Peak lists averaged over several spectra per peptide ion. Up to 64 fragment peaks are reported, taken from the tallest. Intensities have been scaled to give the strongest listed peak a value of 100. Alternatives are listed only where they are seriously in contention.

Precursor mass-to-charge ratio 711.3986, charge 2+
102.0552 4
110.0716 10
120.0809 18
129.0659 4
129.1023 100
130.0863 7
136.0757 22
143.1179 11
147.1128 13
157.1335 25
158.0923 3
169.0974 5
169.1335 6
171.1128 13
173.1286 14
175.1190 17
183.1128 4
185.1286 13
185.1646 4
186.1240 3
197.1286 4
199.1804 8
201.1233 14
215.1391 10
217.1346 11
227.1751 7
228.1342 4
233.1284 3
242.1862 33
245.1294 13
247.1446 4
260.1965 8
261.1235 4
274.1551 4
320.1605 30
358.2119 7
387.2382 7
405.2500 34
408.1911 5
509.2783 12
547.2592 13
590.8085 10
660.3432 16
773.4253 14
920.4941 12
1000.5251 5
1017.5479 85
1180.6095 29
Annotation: {"y1 +R": 175.1190, "y5": 547.2592, "y6 +L": 660.3432, "y7 +L": 773.4253, "y8 +F": 920.4941, "y9 +P": 1017.5479, "y9++": 509.2783, "y10 +Y": 1180.6095, "y10++": 590.8085, "b2 +IK": 242.1862, "b3 +Y": 405.2500, "y1-NH3": 158.0923, "y9-NH3": 1000.5251, "b3-H2O": 387.2382, "int. LS-CO": 173.1286, "int. LS-H2O": 183.1128, "int. LL-CO": 199.1804, "int. LS": 201.1233, "int. PF-CO": 217.1346, "int. LL": 227.1751, "int. YP-CO": 233.1284, "int. PF": 245.1294, "int. YP": 261.1235, "int. PFL": 358.2119, "int. YPF": 408.1911, "imm(F)": 120.0809, "imm(Y)": 136.0757}
Peptide: IKYPFLLSNGNR
Assignment confidence: high
PTMs: none
Formula: C66H104N18O17
Calculated monoisotopic mass: 1420.7827 Da
Intensity explained: 60%
Source protein: Aminopeptidase N (pepN, P04825)
Taxon: Escherichia coli

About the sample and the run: Species: Escherichia coli. Fragmentation was done with HCD.